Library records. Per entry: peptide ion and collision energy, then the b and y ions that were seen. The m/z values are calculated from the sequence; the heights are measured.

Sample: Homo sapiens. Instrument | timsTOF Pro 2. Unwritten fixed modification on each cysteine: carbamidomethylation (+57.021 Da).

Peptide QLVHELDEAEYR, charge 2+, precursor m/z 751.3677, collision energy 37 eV
338.18/93 "y2"
341.22/43 "b3"
467.22/80 "y3"
478.28/35 "b4"
538.26/93 "y4"
607.32/67 "b5"
667.30/100 "y5"
720.40/21 "b6"
782.33/59 "y6"
895.42/86 "y7"
1024.46/59 "y8"
1161.52/58 "y9"
1260.59/10 "y10"

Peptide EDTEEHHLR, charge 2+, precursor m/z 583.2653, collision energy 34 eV
288.20/30 "y2"
425.26/100 "y3"
562.32/18 "y4"
691.36/18 "y5"
820.41/57 "y6"
921.45/40 "y7"
1036.48/29 "y8"

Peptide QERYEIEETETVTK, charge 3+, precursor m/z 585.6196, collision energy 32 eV
248.16/70 "y2"
347.23/100 "y3"
414.21/56 "b3"
448.28/23 "y4"
577.32/51 "y5"
589.79/72 "y10++"
678.37/51 "y6"
706.32/48 "b5"
807.41/39 "y7"
813.90/68 "y13++"
819.40/44 "b6"
936.45/68 "y8"
1049.54/9 "y9"
1077.48/78 "b8"

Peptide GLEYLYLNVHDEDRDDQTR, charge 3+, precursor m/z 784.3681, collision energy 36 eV
300.16/62 "b3"
404.23/48 "y3"
463.22/77 "b4"
519.25/27 "y4"
575.24/53 "y9++"
576.30/40 "b5"
643.77/70 "y10++"
693.31/60 "y11++"
739.37/27 "b6"
750.33/82 "y12++"
790.38/27 "y6"
806.87/40 "y13++"
888.40/100 "y14++"
905.41/31 "y7"
944.94/45 "y15++"
1026.47/46 "y16++"
1034.45/32 "y8"
1065.56/36 "b9"
1091.00/52 "y17++"

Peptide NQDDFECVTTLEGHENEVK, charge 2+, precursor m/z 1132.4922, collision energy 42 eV
473.16/100 "b4"
749.27/56 "b6"
812.39/67 "y7"
1210.47/10 "b10"
1256.61/56 "y11"
1515.71/98 "y13"

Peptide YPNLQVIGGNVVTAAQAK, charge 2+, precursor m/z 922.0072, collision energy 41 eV
375.17/59 "b3"
417.25/93 "y4"
488.25/27 "b4"
488.28/88 "y5"
589.33/84 "y6"
616.31/90 "b5"
688.40/51 "y7"
715.38/49 "b6"
787.47/52 "y8"
828.46/13 "b7"
885.48/100 "b8"
901.51/53 "y9"
958.53/73 "y10"
1015.55/81 "y11"
1056.55/71 "b10"
1128.64/11 "y12"
1155.62/51 "b11"
1227.71/65 "y13"
1355.73/11 "b13"
1355.76/60 "y14"
1582.89/46 "y16"

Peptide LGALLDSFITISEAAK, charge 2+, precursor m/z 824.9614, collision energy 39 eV
242.15/64 "b3"
289.19/25 "y3"
355.23/100 "b4"
418.23/31 "y4"
468.32/16 "b5"
505.26/30 "y5"
583.34/61 "b6"
618.35/34 "y6"
670.38/32 "b7"
719.39/62 "y7"
817.45/31 "b8"
832.48/26 "y8"
930.53/14 "b9"
979.55/38 "y9"
1066.58/29 "y10"
1181.60/87 "y11"
1231.69/7 "b12"
1294.69/46 "y12"
1407.77/37 "y13"

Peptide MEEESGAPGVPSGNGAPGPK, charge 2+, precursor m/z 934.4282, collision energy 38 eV
244.17/11 "y2"
261.09/4 "b2"
390.13/11 "b3"
398.24/29 "y4"
469.28/8 "y5"
519.18/11 "b4"
526.30/7 "y6"
606.21/15 "b5"
640.34/6 "y7"
663.23/10 "b6"
697.36/10 "y8"
734.27/100 "b7"
784.39/14 "y9"
831.32/11 "b8"
881.45/69 "y10"
888.34/11 "b9"
980.52/14 "y11"
987.41/46 "b10"
1037.54/8 "y12"
1084.46/6 "b11"
1134.59/75 "y13"
1171.49/7 "b12"
1205.63/9 "y14"
1262.65/8 "y15"
1342.56/9 "b14"
1349.68/7 "y16"
1399.58/7 "b15"
1470.62/14 "b16"
1478.72/8 "y17"
1567.67/2 "b17"

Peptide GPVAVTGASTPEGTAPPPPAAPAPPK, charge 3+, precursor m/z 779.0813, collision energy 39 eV
244.17/67 "y2"
325.19/59 "b4"
341.22/100 "y3"
423.25/90 "y9++"
424.26/99 "b5"
509.31/55 "y5"
520.30/98 "y11++"
525.30/51 "b6"
653.36/56 "b8"
699.37/48 "y15++"
740.39/49 "b9"
841.44/47 "b10"
845.49/22 "y9"
942.54/97 "y10"
1039.59/29 "y11"

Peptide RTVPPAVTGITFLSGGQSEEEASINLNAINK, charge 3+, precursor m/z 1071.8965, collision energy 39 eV
261.16/69 "y2"
357.22/67 "b3"
374.24/74 "y3"
445.28/61 "y4"
496.80/56 "b10++"
547.32/77 "b11++"
559.32/71 "y5"
620.86/77 "b12++"
622.37/52 "b6"
672.40/78 "y6"
677.40/98 "b13++"
720.91/70 "b14++"
721.44/65 "b7"
722.87/60 "y13++"
749.42/42 "b15++"
777.94/59 "b16++"
786.45/100 "y7"
822.48/50 "b8"
841.96/69 "b17++"
879.50/66 "b9"
885.48/62 "b18++"
899.53/44 "y8"
986.56/71 "y9"
992.59/92 "b10"
1014.52/53 "b20++"
1057.60/36 "y10"
1061.03/72 "y20++"
1079.04/48 "b21++"
1114.56/62 "b22++"
1158.08/11 "b23++"
1186.64/62 "y11"
1214.62/95 "b24++"
1240.70/43 "b12"
1247.13/54 "y24++"
1271.64/67 "b25++"
1315.69/72 "y12"
1353.79/31 "b13"
1385.21/66 "b27++"
1420.72/43 "b28++"
1429.23/58 "y28++"
1440.82/77 "b14"
1444.73/44 "y13"
1477.27/52 "b29++"
1478.77/64 "y29++"
1531.76/44 "y14"

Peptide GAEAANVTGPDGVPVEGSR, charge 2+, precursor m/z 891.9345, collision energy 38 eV
319.17/13 "y3"
329.15/17 "b4"
400.18/31 "b5"
448.22/16 "y4"
514.23/18 "b6"
613.29/66 "b7"
644.34/100 "y6"
714.34/28 "b8"
743.40/8 "y7"
771.36/27 "b9"
800.43/37 "y8"
868.42/12 "b10"
983.44/2 "b11"
1012.51/17 "y10"
1040.46/11 "b12"
1069.53/19 "y11"
1139.53/2 "b13"
1170.57/29 "y12"
1269.64/27 "y13"
1383.69/5 "y14"
1454.72/7 "y15"